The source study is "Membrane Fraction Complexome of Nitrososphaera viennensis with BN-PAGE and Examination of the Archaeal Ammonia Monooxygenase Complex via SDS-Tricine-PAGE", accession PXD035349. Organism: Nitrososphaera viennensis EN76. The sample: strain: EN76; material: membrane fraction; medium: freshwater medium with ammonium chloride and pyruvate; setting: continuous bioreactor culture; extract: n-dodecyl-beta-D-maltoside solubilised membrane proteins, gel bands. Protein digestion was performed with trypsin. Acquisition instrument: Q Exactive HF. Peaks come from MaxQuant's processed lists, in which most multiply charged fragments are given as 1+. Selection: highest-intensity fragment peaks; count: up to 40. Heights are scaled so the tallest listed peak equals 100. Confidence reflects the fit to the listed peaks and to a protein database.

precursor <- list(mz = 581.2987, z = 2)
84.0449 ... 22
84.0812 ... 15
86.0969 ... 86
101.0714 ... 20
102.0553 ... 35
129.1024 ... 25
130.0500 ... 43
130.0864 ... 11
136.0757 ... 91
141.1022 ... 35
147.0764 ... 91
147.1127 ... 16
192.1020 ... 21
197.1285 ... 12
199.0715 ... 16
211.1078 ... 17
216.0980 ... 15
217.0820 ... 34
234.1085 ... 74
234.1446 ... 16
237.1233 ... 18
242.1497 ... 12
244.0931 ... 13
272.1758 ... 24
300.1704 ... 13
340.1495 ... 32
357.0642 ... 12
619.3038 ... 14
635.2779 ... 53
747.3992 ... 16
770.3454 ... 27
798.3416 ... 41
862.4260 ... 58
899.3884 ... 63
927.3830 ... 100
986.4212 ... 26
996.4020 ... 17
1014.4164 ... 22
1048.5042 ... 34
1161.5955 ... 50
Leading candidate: LWDKDAASQK (98%)
Calculated mass: 1160.5826 Da; Mass error: +0.2 ppm; Bonds covered: 5 of 9; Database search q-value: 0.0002; Organism: Nitrososphaera viennensis; Observed mass: 1160.583 Da; Order not fixed by the main ion series: D5-Q9
Annotation:
84.0449 ... 22 (imm. Q-NH3)
84.0812 ... 15 (imm. K-NH3)
86.0969 ... 86 (imm. L/I)
101.0714 ... 20 (imm. Q)
102.0553 ... 35 (unassigned)
129.1024 ... 25 (y1-H2O)
130.0500 ... 43 (unassigned)
130.0864 ... 11 (y1-NH3)
136.0757 ... 91 (unassigned)
141.1022 ... 35 (unassigned)
147.0764 ... 91 (unassigned)
147.1127 ... 16 (y1)
192.1020 ... 21 (unassigned)
197.1285 ... 12 (unassigned)
199.0715 ... 16 (unassigned)
211.1078 ... 17 (unassigned)
216.0980 ... 15 (unassigned)
217.0820 ... 34 (unassigned)
234.1085 ... 74 (unassigned)
234.1446 ... 16 (unassigned)
237.1233 ... 18 (unassigned)
242.1497 ... 12 (unassigned)
244.0931 ... 13 (unassigned)
272.1758 ... 24 (a2)
300.1704 ... 13 (b2)
340.1495 ... 32 (unassigned)
357.0642 ... 12 (unassigned)
619.3038 ... 14 (y6)
635.2779 ... 53 (unassigned)
747.3992 ... 16 (y7)
770.3454 ... 27 (unassigned)
798.3416 ... 41 (unassigned)
862.4260 ... 58 (y8)
899.3884 ... 63 (unassigned)
927.3830 ... 100 (unassigned)
986.4212 ... 26 (unassigned)
996.4020 ... 17 (unassigned)
1014.4164 ... 22 (unassigned)
1048.5042 ... 34 (y9)
1161.5955 ... 50 (p)